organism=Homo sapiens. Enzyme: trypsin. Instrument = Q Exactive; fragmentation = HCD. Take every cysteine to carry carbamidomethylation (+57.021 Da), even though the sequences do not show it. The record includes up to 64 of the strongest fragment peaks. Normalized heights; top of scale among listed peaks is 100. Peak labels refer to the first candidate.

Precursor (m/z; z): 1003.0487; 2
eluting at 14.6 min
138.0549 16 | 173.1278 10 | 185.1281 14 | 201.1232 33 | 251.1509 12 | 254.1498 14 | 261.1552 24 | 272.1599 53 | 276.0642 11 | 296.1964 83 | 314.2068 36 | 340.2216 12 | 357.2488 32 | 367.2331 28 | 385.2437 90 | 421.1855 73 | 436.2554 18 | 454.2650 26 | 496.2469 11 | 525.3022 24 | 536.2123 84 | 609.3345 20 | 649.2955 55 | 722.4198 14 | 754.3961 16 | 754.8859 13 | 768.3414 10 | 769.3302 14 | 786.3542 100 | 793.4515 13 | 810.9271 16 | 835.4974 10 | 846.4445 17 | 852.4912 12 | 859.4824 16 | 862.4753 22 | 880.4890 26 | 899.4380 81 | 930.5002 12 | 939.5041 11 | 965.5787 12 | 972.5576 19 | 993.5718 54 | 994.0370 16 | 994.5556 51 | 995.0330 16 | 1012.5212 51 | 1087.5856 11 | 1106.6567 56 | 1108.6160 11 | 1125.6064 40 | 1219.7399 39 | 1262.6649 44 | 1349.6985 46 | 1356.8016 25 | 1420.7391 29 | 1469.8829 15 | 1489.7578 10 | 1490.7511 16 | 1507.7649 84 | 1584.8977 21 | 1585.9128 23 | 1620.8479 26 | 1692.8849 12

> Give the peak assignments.
261.1552 [y2] | 421.1855 [y3] | 536.2123 [y4] | 649.2955 [y5] | 786.3542 [y6] | 899.4380 [y7] | 1012.5212 [y8] | 1125.6064 [y9] | 1262.6649 [y10] | 1349.6985 [y11] | 1420.7391 [y12] | 1507.7649 [y13] | 1620.8479 [y14] | 810.9271 [y14^2] | 846.4445 [y15^2] | 201.1232 [b2] | 314.2068 [b3] | 385.2437 [b4] | 880.4890 [b9] | 993.5718 [b10] | 1106.6567 [b11] | 1219.7399 [b12] | 1356.8016 [b13] | 1469.8829 [b14] | 1584.8977 [b15] | 768.3414 [y6-H2O] | 769.3302 [y6-NH3] | 1489.7578 [y13-H2O] | 1490.7511 [y13-NH3] | 296.1964 [b3-H2O] | 367.2331 [b4-H2O] | 862.4753 [b9-H2O] | 173.1278 [a2] | 357.2488 [a4] | 852.4912 [a9] | 965.5787 [a10] | 994.0370 [precursor-H2O^2] | 185.1281 [int LA] | 251.1509 [int HL] | 254.1498 [int SLA-H2O] | 272.1599 [int SLA] | 276.0642 [int DC] | 1585.9128 [b15 isotope]

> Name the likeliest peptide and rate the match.
1) LSLAISASHLILHIDCNK - firm, 99%

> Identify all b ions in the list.
b2, b3, b4, b9, b10, b11, b12, b13, b14 and b15.

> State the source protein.
Protein kinase C-binding protein NELL2 (NELL2, Q99435), residues 153 to 170.